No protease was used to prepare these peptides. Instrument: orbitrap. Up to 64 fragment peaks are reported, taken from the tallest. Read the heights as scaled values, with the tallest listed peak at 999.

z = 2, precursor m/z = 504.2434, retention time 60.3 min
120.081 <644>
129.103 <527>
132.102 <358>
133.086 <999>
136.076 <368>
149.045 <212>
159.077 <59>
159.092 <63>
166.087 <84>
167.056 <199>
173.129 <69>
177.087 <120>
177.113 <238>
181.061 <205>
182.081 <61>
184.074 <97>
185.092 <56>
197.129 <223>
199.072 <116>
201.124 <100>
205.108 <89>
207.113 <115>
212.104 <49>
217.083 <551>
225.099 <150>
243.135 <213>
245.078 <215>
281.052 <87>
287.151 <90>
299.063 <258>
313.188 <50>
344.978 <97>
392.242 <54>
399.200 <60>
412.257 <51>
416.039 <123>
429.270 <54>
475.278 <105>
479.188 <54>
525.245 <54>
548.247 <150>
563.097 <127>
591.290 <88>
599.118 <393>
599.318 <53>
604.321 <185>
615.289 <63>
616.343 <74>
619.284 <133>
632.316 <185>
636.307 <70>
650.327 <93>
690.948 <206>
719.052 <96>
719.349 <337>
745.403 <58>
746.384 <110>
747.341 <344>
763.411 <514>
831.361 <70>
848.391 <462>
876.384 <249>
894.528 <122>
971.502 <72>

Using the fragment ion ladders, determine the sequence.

The precursor has m/z 504.2434 and charge 2+, which gives a neutral mass of 1006.472 Da.

The y ladder begins at 19.018 (water plus a proton) and is read from the C-terminus:
y1 132.102: +113.084 = L/I
y(n) 616.343: +484.241 = a stretch of undetermined residues
y(n) 763.411: +147.068 = F
Going from the last y ion to the whole peptide (MH+): 244.07 = perhaps D + E, or M(+15.99) + P (order unknown)

b series, reading in from the N-terminus, initial value a proton (1.007):
b2 245.078: +244.071 = perhaps D + E, or M(+15.99) + P (order unknown)
b4 548.247: +303.169 = perhaps F + R (order unknown)
b5 619.284: +71.037 = A
b6 747.341: +128.057 = Q
b7 876.384: +129.043 = E
Between the last b ion and the whole peptide (MH+ - H2O): 113.08 = L/I

Given the precursor mass, the b ion at 548.247 and the y ion at 616.343 break bonds that are 156.10 apart: R

Combined: <gap 244.071>FRAQEL. These steps give only the mass of each gap. I and L are not distinguished.

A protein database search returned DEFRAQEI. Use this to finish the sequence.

244.071 = DE (calculated 244.070)
Whole peptide: calculated 1006.472 Da, measured 1006.472.

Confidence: 0.99
Fragment matches: 132.102 -> y1 | 616.343 -> y5 | 763.411 -> y6 | 245.078 -> b2 | 548.247 -> b4 | 619.284 -> b5 | 747.341 -> b6 | 876.384 -> b7 | 243.135 -> y2-H2O | 599.318 -> y5-NH3 | 745.403 -> y6-H2O | 746.384 -> y6-NH3 | 217.083 -> a2 | 591.290 -> a5 | 719.349 -> a6 | 848.391 -> a7 | 120.081 -> immonium F